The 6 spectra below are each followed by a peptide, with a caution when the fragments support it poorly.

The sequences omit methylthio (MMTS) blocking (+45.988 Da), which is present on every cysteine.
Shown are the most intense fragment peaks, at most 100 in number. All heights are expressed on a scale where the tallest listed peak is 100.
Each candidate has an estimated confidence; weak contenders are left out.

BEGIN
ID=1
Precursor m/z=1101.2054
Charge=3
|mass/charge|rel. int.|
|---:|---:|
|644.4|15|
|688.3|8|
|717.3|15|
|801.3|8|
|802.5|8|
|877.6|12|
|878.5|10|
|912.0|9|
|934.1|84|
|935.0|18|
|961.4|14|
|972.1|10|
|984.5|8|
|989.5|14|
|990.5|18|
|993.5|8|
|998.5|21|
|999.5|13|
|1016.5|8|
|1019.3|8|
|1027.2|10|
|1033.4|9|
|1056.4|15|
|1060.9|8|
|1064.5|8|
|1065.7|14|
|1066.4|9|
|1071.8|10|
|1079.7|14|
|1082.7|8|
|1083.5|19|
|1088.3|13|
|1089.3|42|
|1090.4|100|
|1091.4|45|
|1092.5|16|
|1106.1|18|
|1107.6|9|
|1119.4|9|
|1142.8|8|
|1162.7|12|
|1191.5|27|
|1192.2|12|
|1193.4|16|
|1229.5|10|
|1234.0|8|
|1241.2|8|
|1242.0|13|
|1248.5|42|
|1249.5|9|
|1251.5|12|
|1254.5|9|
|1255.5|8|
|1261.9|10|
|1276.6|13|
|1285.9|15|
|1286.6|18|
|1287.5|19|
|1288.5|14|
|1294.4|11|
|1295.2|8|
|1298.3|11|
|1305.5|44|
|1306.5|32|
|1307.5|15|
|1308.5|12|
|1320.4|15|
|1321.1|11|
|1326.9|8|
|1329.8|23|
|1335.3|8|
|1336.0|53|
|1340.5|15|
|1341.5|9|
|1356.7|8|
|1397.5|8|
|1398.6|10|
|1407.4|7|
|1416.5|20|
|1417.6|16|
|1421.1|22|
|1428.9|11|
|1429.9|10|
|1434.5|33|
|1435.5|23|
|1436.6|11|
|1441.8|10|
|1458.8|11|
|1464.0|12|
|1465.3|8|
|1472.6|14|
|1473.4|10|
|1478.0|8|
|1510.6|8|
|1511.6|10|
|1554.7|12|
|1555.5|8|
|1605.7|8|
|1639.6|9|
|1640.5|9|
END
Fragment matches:
* 993.5 = y9
* 1090.4 = y10
* 1191.5 = y11
* 1248.5 = y12
* 1305.5 = y13
* 1434.5 = y14
* 1356.7 = y25 2+
* 1421.1 = y26 2+
* 688.3 = b6
* 801.3 = b7
* 1193.4 = b10
* 1340.5 = b11
* 1397.5 = b12
* 1510.6 = b13
* 1639.6 = b14
* 877.6 = b15 2+
* 934.1 = b16 2+
* 998.5 = b17 2+
* 1106.1 = b20 2+
* 1472.6 = b27 2+
* 1287.5 = y13-H2O
* 1416.5 = y14-H2O
* 989.5 = b17-H2O 2+
* 1091.4 = y10 M+1
* 1249.5 = y12 M+1
* 1306.5 = y13 M+1
* 1341.5 = b11 M+1
* 1435.5 = y14 M+1
* 1640.5 = b14 M+1
Candidate: AFIQEVICDKFGLENIEGGTPTCVSLSPLK with an M+1 precursor
Match probability: 98%
Molecular formula: C145H234N34O45S4
Bonds covered: 17 of 29
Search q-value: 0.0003
Protein match: Large ribosomal subunit protein uL3m (BEMITA_LOCUS1005, A0A9N9ZXL1)
Organism: Bemisia tabaci

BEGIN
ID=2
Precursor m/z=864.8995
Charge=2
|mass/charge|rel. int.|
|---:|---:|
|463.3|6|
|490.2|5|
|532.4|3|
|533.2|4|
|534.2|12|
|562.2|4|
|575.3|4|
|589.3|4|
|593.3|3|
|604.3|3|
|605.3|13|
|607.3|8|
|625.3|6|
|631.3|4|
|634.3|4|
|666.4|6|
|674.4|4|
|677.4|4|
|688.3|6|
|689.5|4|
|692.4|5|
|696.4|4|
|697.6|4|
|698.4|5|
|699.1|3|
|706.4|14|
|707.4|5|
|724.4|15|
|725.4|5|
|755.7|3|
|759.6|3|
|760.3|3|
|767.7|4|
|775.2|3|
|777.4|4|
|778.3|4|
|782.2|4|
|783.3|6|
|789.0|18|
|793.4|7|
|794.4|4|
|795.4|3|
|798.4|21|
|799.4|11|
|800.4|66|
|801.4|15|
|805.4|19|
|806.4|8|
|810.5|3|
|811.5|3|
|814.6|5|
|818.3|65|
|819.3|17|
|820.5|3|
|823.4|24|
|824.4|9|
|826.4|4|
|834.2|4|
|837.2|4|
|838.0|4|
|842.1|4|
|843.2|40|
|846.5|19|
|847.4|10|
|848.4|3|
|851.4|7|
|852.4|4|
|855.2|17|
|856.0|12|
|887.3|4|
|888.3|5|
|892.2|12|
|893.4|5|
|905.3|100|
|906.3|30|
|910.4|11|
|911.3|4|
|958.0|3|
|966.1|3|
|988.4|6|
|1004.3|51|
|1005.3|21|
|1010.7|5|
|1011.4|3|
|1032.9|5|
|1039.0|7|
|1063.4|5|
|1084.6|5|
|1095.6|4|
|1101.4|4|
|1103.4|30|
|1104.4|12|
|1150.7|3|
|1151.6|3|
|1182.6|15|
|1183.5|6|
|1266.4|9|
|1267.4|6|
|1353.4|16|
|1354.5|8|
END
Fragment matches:
* 490.2 = y4
* 634.3 = y6
* 818.3 = y8
* 905.3 = y9
* 1004.3 = y10
* 1103.4 = y11
* 1266.4 = y12
* 1353.4 = y13
* 625.3 = b6
* 724.4 = b7
* 823.4 = b8
* 910.4 = b9
* 887.3 = y9-H2O
* 888.3 = y9-NH3
* 607.3 = b6-H2O
* 706.4 = b7-H2O
* 805.4 = b8-H2O
* 892.2 = b9-H2O
* 855.2 = p-H2O 2+
* 707.4 = b7-H2O M+1
* 725.4 = b7 M+1
* 806.4 = b8-H2O M+1
* 819.3 = y8 M+1
* 824.4 = b8 M+1
* 906.3 = y9 M+1
* 911.3 = b9 M+1
* 1005.3 = y10 M+1
* 1104.4 = y11 M+1
* 1267.4 = y12 M+1
* 1354.5 = y13 M+1
Candidate: MSGVSYVVSPSGSNNDK with an M+1 precursor
Match probability: 99%
Molecular formula: C71H114N20O28S
Bonds covered: 8 of 16
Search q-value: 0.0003
Protein match: Bifunctional purine biosynthesis protein ATIC (BEMITA_LOCUS14135, A0A9P0APQ9)
Organism: Bemisia tabaci

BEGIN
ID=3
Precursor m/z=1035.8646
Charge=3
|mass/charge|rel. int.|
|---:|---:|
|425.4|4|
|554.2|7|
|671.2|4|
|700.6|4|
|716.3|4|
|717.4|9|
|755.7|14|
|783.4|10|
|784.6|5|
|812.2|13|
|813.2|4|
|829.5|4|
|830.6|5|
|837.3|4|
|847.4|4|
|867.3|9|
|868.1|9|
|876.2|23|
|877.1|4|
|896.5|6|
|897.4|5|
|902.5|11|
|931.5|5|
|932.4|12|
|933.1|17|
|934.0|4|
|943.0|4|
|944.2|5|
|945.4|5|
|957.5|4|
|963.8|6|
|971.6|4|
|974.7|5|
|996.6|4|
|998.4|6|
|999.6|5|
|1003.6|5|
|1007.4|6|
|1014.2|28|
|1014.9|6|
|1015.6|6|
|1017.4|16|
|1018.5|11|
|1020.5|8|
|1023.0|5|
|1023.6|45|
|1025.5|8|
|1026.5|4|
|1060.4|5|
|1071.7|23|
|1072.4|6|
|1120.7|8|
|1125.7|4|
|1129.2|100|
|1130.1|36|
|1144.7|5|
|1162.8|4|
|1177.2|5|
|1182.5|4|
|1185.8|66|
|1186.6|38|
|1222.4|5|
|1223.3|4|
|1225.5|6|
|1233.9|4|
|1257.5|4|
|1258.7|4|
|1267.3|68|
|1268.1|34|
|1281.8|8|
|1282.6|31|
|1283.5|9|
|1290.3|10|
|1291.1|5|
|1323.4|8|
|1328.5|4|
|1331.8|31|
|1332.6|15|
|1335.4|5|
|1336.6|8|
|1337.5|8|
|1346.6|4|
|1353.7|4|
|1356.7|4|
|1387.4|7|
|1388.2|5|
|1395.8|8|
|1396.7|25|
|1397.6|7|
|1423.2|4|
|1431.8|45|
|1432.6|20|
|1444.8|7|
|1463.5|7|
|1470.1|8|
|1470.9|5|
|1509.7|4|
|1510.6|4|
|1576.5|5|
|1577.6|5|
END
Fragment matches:
* 783.4 = y7
* 896.5 = y8
* 1025.5 = y9
* 1225.5 = y11
* 1282.6 = y12
* 1395.8 = y13
* 1509.7 = y14
* 755.7 = y14 2+
* 812.2 = y15 2+
* 876.2 = y16 2+
* 932.4 = y17 2+
* 1014.2 = y18 2+
* 1071.7 = y19 2+
* 1129.2 = y20 2+
* 1185.8 = y21 2+
* 1267.3 = y22 2+
* 1331.8 = y23 2+
* 1431.8 = y25 2+
* 847.4 = b7
* 1353.7 = b11
* 554.2 = b5-NH3
* 716.3 = b6-H2O
* 717.4 = b6-NH3
* 829.5 = b7-H2O
* 945.4 = b8-NH3
* 1060.4 = b9-NH3
* 1336.6 = b11-NH3
* 902.5 = b15-H2O 2+
* 1470.1 = b26-H2O 2+
* 784.6 = y7 M+1
* 1026.5 = y9 M+1
* 1283.5 = y12 M+1
* 1337.5 = b11-NH3 M+1
* 1510.6 = y14 M+1
Candidate: QLAEEYLDDYIQINIGSLELSANHNIK with an M+2 precursor
Match probability: 99%
Molecular formula: C137H215N35O47
Bonds covered: 17 of 26
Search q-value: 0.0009
Protein match: RNA helicase (BEMITA_LOCUS7489, A0A9P0AC14)
Organism: Bemisia tabaci

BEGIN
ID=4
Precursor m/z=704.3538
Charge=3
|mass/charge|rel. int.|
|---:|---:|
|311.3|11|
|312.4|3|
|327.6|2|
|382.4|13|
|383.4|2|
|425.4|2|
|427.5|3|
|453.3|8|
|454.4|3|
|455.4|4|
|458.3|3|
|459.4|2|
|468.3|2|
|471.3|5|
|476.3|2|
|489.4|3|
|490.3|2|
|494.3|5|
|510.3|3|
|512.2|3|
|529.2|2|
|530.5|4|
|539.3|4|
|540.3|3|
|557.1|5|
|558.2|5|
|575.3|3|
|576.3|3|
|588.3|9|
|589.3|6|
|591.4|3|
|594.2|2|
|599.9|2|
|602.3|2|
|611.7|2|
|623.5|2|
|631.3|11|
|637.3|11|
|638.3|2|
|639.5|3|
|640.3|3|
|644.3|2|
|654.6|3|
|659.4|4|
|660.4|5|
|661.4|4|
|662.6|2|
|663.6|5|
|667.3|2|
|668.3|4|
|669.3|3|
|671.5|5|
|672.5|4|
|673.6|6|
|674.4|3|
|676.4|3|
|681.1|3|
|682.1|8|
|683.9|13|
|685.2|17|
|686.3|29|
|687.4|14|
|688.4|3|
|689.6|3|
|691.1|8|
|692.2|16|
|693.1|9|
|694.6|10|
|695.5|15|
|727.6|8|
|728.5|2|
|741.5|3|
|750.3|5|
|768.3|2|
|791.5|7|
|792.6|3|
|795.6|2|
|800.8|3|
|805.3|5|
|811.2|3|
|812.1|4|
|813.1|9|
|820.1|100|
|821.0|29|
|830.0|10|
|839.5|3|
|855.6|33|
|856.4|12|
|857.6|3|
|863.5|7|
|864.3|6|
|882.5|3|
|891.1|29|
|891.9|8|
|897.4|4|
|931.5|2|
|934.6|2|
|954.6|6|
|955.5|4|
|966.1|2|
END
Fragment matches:
* 741.5 = y7
* 855.6 = y17 2+
* 891.1 = y18 2+
* 637.3 = y19 3+
* 685.2 = b14 2+
* 820.1 = y16 2+ or b17 2+
Candidate: EAQAAGQEQAAANQAQAPARK with an M+2 precursor
Match probability: 75%
Next best: EAQ[Deamidated]AAGQEQAAANQAQAPARK with an M+1 precursor, 10%
Protein match: Splicing factor 3A subunit 1 (BEMITA_LOCUS13794, A0A9P0ANG2)
Organism: Bemisia tabaci

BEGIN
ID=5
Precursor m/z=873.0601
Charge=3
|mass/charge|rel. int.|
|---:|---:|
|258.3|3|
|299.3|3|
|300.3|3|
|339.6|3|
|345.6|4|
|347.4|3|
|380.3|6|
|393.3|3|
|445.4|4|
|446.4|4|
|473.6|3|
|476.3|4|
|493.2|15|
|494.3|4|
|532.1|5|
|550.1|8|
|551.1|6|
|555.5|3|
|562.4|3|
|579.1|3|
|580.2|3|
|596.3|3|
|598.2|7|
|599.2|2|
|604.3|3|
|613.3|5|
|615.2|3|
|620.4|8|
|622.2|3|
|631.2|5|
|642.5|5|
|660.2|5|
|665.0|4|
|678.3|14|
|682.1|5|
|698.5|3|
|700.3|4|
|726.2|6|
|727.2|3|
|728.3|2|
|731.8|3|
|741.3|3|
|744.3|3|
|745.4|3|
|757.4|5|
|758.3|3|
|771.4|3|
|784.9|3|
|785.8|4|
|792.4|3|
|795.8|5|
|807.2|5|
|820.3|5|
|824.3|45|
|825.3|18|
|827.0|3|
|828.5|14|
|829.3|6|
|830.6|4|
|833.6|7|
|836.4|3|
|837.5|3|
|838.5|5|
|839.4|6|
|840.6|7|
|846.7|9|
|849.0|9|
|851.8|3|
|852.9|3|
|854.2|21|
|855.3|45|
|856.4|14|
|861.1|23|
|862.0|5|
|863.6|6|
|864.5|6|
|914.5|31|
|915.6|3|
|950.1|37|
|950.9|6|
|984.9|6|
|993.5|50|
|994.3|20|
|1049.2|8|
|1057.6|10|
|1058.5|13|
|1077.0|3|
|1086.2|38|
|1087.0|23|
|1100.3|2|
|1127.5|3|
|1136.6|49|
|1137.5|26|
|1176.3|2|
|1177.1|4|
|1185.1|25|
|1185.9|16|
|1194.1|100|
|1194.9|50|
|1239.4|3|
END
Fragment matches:
* 678.3 = y12 2+
* 914.5 = y17 2+
* 950.1 = y18 2+
* 993.5 = y19 2+
* 1057.6 = y20 2+
* 1086.2 = y21 2+
* 1136.6 = y22 2+
* 1194.1 = y23 2+
* 631.2 = b6
* 1185.1 = y23-H2O 2+
* 828.5 = y15 2+ or b16 2+
Candidate: TQDTGQSATASDVDDYQASTRPSSK with an M+1 precursor
Match probability: 99%
Molecular formula: C104H166N32O47
Bonds covered: 8 of 24
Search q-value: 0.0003
Protein match: HTH La-type RNA-binding domain-containing protein (BEMITA_LOCUS5756, A0A9P0F2A4)
Organism: Bemisia tabaci

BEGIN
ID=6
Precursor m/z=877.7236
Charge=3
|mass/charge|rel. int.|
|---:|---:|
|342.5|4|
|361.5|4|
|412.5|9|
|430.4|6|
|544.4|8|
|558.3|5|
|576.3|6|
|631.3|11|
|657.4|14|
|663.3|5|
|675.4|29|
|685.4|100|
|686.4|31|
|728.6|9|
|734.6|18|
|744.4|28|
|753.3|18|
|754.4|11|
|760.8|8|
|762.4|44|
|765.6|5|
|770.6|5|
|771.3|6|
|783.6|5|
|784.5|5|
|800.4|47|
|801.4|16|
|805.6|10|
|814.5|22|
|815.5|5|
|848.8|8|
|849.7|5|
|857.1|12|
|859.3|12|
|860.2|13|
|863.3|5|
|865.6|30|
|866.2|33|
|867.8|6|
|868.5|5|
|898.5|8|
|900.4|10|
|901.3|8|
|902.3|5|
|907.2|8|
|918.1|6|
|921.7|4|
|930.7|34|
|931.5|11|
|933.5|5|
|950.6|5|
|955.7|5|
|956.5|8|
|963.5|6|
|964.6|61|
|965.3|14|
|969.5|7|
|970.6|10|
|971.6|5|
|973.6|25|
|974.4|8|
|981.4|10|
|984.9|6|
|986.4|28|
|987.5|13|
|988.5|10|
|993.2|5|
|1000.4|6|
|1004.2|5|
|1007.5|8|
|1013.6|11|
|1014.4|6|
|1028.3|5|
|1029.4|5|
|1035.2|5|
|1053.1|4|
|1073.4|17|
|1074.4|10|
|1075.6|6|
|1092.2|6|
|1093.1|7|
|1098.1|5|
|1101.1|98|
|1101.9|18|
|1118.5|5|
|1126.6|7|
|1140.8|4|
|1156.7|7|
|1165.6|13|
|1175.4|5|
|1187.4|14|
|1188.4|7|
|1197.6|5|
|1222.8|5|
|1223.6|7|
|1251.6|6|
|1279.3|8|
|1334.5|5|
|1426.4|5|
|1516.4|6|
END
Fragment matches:
* 685.4 = y5
* 800.4 = y6
* 986.4 = y7
* 1073.4 = y8
* 1187.4 = y9
* 1334.5 = y10
* 857.1 = y13 2+
* 930.7 = y14 2+
* 1101.1 = y17 2+
* 734.6 = y17 3+
* 1165.6 = y18 2+
* 1251.6 = y20 2+
* 771.3 = b7
* 973.6 = b16 2+
* 753.3 = b7-H2O
* 900.4 = b8-H2O
* 964.6 = b16-H2O 2+
* 686.4 = y5 M+1
* 754.4 = b7-H2O M+1
* 801.4 = y6 M+1
* 987.5 = y7 M+1
* 1074.4 = y8 M+1
* 1188.4 = y9 M+1
Candidate: QGDEPEDFKSYFNSWDPNLWR with an M+1 precursor
Match probability: 98%
Molecular formula: C120H160N30O38
Bonds covered: 11 of 20
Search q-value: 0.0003
Protein match: Gelsolin-like domain-containing protein (BEMITA_LOCUS9293, A0A9P0F3M5)
Organism: Bemisia tabaci

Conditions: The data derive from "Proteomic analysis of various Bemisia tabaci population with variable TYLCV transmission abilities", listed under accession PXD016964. The sample derives from Bemisia tabaci. Sample details: material: whole adult insects; medium: cotton seedlings. Proteins were cut into peptides with trypsin. Note that the instrument was LTQ Orbitrap Velos. Fragments were measured at unit resolution, so match them within 0.5 m/z.